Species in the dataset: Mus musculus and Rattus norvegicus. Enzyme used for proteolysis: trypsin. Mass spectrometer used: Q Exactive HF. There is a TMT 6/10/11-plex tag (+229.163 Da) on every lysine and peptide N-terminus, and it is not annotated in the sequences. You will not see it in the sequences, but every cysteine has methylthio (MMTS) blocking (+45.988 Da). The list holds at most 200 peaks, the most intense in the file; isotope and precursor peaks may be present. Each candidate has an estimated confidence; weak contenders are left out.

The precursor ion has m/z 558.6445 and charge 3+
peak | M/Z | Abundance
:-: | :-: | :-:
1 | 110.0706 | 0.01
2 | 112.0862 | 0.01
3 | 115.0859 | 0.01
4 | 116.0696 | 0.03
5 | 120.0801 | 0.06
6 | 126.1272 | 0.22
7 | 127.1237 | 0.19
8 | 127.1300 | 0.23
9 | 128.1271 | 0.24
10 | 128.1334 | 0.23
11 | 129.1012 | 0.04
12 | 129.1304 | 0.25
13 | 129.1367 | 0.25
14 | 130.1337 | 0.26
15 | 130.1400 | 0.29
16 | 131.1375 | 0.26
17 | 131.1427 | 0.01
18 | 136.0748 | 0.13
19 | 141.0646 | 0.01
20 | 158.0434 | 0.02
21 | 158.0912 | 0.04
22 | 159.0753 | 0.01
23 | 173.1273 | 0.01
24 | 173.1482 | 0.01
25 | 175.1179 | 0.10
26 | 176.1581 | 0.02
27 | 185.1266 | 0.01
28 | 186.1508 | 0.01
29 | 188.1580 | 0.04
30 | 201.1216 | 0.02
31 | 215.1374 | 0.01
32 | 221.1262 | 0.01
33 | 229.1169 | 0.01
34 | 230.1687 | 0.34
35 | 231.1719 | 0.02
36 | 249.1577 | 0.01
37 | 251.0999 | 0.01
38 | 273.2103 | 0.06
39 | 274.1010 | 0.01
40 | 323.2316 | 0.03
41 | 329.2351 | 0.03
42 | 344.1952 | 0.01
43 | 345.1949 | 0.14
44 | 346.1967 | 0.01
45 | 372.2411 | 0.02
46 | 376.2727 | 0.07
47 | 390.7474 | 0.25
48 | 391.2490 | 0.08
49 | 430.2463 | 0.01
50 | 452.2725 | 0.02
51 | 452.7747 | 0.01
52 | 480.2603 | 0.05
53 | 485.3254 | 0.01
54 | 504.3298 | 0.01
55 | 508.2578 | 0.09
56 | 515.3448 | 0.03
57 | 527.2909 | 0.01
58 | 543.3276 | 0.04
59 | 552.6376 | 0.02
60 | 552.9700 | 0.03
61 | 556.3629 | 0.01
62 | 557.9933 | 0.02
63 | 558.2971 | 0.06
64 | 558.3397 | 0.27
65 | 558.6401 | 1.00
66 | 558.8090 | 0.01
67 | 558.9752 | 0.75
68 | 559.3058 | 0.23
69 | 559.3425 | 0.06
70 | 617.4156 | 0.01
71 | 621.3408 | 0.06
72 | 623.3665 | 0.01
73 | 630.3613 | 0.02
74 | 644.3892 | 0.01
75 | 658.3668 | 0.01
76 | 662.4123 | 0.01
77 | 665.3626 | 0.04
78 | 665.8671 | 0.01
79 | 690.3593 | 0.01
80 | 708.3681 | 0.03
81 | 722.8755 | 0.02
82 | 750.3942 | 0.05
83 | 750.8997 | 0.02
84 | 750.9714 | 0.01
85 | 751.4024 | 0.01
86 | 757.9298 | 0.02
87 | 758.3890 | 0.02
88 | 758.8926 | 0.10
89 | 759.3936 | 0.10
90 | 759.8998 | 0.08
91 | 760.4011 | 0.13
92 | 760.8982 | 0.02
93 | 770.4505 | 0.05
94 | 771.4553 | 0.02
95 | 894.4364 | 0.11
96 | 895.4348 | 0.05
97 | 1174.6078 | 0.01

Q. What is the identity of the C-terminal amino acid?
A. That is arginine (R).

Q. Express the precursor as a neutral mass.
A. The value is 1672.912 Da, the product of (m/z − 1.00728) and 3.

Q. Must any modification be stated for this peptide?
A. No modification to report.

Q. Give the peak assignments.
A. 175.1179: y1+ +R, 390.7474: y4++ +TFK, 527.2909: y7++ +SAD, 665.3626: y9++ +YL, 345.1949: b1+ +D, 508.2578: b2+ +Y, 621.3408: b3+ +L, 708.3681: b4+ +S, 894.4364: b6+ +AD, 158.0912: y1-NH3+, 515.3448: y2-NH3+, 662.4123: y3-NH3+, 690.3593: b4-H2O+, 480.2603: a2+, 552.6376: precursor-H2O+++, 552.9700: precursor-NH3+++, 558.6401: precursor+++, 141.0646: SA-H2O internal, 159.0753: SA internal, 173.1273: LS-CO internal, 201.1216: LS internal, 274.1010: SAD internal, 112.0862: R-NH3 immonium, 120.0801: F immonium, 136.0748: Y immonium, 230.1687: tag ion, 126.1272: reporter ion, 127.1237: reporter ion, 127.1300: reporter ion, 128.1271: reporter ion, 128.1334: reporter ion, 129.1304: reporter ion, 129.1367: reporter ion, 130.1337: reporter ion, 130.1400: reporter ion, 131.1375: reporter ion, 131.1427: reporter ion, 231.1719: tag ion isotope, 346.1967: b1+ isotope, 391.2490: y4++ isotope, 558.9752: precursor+++ isotope, 559.3058: precursor+++ 2nd isotope, 665.8671: y9++ isotope, 895.4348: b6+ isotope

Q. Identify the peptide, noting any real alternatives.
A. {"DYLSADTFKR": "high"}

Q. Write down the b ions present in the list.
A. b1, b2, b3, b4 and b6.

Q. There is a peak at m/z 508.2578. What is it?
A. m/z 508.2578 represents b2+, namely the first 2 residues (DY), charge 1+.

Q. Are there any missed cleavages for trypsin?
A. 1: after K9.

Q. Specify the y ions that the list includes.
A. y1, y4, y7 and y9.